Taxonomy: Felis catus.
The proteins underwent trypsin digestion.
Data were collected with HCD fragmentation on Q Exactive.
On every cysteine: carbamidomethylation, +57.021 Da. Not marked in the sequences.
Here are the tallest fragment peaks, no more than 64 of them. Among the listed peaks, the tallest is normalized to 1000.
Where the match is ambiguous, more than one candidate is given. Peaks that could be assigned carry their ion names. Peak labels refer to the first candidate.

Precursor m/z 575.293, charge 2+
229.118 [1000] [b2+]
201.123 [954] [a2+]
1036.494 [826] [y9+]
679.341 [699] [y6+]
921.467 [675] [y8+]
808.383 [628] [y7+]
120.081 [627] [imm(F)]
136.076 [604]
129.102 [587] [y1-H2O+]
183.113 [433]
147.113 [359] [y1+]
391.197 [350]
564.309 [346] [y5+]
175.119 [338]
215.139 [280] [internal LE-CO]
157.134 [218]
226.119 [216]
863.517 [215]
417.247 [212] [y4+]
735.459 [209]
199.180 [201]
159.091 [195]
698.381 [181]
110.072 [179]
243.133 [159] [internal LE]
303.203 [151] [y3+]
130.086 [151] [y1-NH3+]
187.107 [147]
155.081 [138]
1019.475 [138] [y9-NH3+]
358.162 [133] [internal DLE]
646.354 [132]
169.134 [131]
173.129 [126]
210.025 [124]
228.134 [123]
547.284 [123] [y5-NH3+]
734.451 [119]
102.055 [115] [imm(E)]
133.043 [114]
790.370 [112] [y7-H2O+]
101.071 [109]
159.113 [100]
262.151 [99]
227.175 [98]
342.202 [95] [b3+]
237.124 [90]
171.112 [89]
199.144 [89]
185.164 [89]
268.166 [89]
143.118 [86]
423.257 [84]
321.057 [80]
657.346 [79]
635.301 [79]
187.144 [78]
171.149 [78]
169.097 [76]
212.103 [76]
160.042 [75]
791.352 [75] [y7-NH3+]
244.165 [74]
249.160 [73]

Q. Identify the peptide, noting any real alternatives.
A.
#1 IDLEDFNGVK | near certain

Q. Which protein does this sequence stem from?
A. Fibrinogen C-terminal domain-containing protein (FGL2, A0ABI7ZCD3), residues 303 to 312.

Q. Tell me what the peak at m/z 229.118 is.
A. m/z 229.118 is b2+: the first 2 residues (ID), charge 1+.

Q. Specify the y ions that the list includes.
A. y1, y3, y4, y5, y6, y7, y8 and y9.